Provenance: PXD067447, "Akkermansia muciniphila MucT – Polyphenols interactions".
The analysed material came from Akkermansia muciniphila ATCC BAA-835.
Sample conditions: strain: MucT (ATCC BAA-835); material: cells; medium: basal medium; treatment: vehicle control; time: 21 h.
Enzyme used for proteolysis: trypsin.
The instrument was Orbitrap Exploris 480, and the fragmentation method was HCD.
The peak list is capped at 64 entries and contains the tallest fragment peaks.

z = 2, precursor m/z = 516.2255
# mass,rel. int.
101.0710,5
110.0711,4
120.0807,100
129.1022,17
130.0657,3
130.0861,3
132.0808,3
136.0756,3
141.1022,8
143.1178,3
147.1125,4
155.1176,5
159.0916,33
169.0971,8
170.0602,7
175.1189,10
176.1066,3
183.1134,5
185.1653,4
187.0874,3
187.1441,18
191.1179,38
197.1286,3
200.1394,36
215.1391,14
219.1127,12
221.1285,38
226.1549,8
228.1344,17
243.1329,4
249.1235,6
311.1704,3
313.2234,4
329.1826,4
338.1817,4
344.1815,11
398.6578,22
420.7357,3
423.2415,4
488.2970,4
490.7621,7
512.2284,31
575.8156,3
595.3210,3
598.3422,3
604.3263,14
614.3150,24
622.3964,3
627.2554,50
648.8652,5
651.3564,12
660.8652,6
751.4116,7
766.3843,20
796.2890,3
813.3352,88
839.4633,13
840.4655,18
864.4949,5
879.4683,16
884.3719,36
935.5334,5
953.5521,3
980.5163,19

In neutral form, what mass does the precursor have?
1030.436 Da, calculated as (m/z − 1.00728) × 2.

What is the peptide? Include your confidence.
- FAWDC(+71.04)YR [0.90]

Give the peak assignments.
120.08 -> imm F, 136.08 -> imm Y, 159.09 -> imm W, 175.12 -> y1, 191.12 -> a2, 219.11 -> b2, 338.18 -> y2, 398.66 -> y5-NH3++, 512.23 -> y3, 627.26 -> y4, 813.34 -> y5, 884.37 -> y6

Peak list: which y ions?
y1, y2, y3, y4, y5 and y6.

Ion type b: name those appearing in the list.
b2.

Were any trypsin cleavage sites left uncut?
None present.

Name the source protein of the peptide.
Pyruvate, phosphate dikinase (Amuc_1974, B2UNS1), residues 144 to 150.